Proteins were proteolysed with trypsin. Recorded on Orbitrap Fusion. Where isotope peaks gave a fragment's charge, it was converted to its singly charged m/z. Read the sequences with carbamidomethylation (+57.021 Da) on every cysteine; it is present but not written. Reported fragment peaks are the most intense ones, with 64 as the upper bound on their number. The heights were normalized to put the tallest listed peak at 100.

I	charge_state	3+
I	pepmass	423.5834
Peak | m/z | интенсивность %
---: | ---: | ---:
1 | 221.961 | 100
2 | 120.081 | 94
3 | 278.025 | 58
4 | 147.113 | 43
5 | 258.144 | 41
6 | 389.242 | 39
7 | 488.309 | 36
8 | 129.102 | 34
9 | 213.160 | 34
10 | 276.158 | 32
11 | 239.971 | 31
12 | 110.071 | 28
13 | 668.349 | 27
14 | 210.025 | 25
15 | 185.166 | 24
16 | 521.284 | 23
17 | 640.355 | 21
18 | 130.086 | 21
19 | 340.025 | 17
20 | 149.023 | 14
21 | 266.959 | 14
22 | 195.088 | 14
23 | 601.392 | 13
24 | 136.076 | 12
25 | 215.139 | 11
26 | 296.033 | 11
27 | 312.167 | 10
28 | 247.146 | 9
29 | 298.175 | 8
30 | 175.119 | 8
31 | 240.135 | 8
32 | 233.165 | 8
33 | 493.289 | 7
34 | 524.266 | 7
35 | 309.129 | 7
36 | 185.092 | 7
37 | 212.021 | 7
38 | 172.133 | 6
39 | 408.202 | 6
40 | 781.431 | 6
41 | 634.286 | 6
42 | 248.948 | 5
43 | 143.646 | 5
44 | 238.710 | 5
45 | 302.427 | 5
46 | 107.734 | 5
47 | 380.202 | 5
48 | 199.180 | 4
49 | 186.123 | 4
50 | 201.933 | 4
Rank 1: LGHNVFIVIEK (99%)
Precursor mass error: -0.4 ppm; Backbone bonds with an ion: 6 of 10
Fragment ions:
Imm-H 110.071
Imm-F 120.081
y1-H2O+ 129.102
y1-NH3+ 130.086
y1+ 147.113
IV-CO internal 185.166
GH internal 195.088
IV internal 213.160
VF internal 247.146
y2-H2O+ 258.144
y2+ 276.158
GHN internal 309.129
y3+ 389.242
GHNV internal 408.202
y4+ 488.309
a5+ 493.289
b5+ 521.284
y5+ 601.392
a6+ 640.355
b6+ 668.349
b7+ 781.431